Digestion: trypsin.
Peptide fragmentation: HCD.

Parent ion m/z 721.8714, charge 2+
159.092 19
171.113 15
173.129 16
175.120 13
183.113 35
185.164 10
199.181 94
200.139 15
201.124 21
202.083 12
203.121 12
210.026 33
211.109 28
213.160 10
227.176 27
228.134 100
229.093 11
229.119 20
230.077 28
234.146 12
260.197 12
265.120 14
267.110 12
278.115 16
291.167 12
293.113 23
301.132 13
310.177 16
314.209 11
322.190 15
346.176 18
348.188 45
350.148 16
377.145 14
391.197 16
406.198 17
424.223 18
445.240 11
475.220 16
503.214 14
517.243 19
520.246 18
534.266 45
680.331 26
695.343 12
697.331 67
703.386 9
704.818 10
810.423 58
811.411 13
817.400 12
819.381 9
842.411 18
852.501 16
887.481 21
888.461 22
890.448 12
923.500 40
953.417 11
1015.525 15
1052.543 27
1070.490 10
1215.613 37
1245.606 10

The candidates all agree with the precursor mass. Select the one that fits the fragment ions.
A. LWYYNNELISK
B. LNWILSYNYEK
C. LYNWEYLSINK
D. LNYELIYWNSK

LNYELIYWNSK, candidate D. Tally of matched b and y ions: 2 for A, 2 for B, 2 for C and 11 for D.

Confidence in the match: 0.99
Assignments:
159.092	immonium W
199.181	LI-CO internal
200.139	a(2)+
202.083	NS internal
211.109	b(2)-NH3+
227.176	LI internal
228.134	b(2)+
234.146	y(2)+
265.120	YE-CO internal
278.115	NY internal
293.113	YE internal
301.132	WN internal
348.188	y(3)+
350.148	YW internal
391.197	b(3)+
406.198	YEL internal
503.214	b(4)-NH3+
517.243	y(4)-NH3+
520.246	b(4)+
534.266	y(4)+
697.331	y(5)+
810.423	y(6)+
923.500	y(7)+
1052.543	y(8)+
1215.613	y(9)+